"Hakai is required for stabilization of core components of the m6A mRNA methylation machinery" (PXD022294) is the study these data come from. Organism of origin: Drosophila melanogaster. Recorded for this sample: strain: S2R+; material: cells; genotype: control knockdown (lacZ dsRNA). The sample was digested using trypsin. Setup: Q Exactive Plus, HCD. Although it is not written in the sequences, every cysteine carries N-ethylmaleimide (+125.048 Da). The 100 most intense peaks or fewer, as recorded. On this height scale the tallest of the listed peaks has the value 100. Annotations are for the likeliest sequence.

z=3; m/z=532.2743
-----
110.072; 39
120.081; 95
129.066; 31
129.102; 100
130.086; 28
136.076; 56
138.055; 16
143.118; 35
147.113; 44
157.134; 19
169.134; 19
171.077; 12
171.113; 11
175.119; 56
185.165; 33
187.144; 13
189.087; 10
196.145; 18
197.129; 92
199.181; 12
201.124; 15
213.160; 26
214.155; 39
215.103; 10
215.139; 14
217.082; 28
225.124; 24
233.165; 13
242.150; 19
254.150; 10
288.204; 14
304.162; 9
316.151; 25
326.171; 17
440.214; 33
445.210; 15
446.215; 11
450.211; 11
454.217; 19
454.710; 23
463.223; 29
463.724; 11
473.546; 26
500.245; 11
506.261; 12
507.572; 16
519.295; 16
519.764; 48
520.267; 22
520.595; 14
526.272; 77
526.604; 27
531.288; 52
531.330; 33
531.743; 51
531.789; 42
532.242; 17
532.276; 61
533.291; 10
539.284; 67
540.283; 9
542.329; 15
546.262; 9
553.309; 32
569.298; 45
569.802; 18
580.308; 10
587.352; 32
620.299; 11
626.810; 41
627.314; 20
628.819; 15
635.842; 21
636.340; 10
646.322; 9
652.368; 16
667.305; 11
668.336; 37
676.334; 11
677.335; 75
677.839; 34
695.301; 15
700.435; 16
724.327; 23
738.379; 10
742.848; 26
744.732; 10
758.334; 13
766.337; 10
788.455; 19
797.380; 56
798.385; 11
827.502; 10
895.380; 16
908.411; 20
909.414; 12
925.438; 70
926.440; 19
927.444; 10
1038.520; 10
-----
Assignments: 147.113 -> y1 +K, 553.309 -> y4 +SRY, 668.336 -> y5 +D, 797.380 -> y6 +E, 925.438 -> y7 +Q, 463.223 -> y7++, 1038.520 -> y8 +I, 519.764 -> y8++, 569.298 -> y9++ +V, 626.810 -> y10++ +D, 677.335 -> y11++ +T, 242.150 -> b2 +QI, 129.102 -> y1-H2O, 130.086 -> y1-NH3, 908.411 -> y7-NH3, 454.217 -> y7-H2O++, 454.710 -> y7-NH3++, 225.124 -> b2-NH3, 326.171 -> b3-NH3, 440.214 -> b4-H2O, 539.284 -> b5-H2O, 652.368 -> b6-H2O, 214.155 -> a2, 526.272 -> precursor-H2O+++, 532.276 -> precursor+++, 185.165 -> int VI-CO, 187.144 -> int IT-CO, 189.087 -> int TD-CO, 197.129 -> int IT-H2O, 213.160 -> int VI, 215.103 -> int DV, 215.139 -> int IT, 217.082 -> int TD, 316.151 -> int TDV, 136.076 -> imm. Y, 463.724 -> y7++ iso1, 520.267 -> y8++ iso1, 526.604 -> precursor-H2O+++ iso1, 540.283 -> b5-H2O iso1, 569.802 -> y9++ iso1, 627.314 -> y10++ iso1, 677.839 -> y11++ iso1, 798.385 -> y6 iso1, 909.414 -> y7-NH3 iso1, 926.440 -> y7 iso1, 927.444 -> y7 iso2
Interpretation: QITDVIQEDSRYK, probability 0.99
PTMs: none; Elemental formula: C68H111N19O25; Calculated monoisotopic mass: 1593.7999 Da; Error: +0.8 ppm; Cleavages seen: 9 of 12; Neutral mass: 1593.801 Da; Residues whose order the peaks leave open: Q1-I2, S10-Y12